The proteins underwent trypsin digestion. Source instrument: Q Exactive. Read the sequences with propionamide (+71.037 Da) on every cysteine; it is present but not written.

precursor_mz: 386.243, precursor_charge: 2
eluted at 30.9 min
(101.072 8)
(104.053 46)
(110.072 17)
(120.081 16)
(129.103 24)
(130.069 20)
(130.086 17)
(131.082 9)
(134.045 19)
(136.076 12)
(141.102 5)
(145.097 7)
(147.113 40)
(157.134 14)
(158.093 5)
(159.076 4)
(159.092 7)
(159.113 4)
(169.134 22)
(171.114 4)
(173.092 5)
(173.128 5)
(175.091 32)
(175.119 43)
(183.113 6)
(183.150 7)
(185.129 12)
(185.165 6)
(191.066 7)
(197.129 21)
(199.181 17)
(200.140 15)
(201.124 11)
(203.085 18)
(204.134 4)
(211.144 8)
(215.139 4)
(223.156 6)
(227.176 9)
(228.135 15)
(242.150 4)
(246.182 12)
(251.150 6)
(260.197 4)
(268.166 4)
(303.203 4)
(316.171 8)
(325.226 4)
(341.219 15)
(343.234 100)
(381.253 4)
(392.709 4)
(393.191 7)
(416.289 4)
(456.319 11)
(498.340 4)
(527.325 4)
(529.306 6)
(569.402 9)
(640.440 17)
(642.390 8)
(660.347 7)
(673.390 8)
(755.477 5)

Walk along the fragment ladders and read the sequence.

Precursor record: m/z 386.243 | charge 2+ | neutral mass 770.471 Da.

Here is the y series, read from the C-terminus and starting from water plus a proton (19.018):
y1 147.113: +128.095 = K
y2 246.182: +99.069 = V
y3 343.234: +97.052 = P
y4 456.319: +113.085 = L/I
y5 569.402: +113.083 = L/I
y6 640.440: +71.038 = A
The gap from the last y ion to the whole peptide (MH+) is 131.04, which corresponds to M

Series: b; read from: N-terminus; start: a proton (1.007):
b2 203.085: +202.078 = maybe A + M, or D + S, or T + T; order not shown
b3 316.171: +113.086 = L/I

Peptide match MALIPVK; calc. mass 770.472 Da. These steps cannot tell L from I.

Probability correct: 0.99
Fragment ions:
Imm-M: 104.053
y(1)-H2O: 129.103
y(1)-NH3: 130.086
y(1): 147.113
a(2): 175.091
b(2): 203.085
y(2): 246.182
b(3): 316.171
y(3)-H2O: 325.226
y(3): 343.234
y(4): 456.319
y(5): 569.402
y(6): 640.440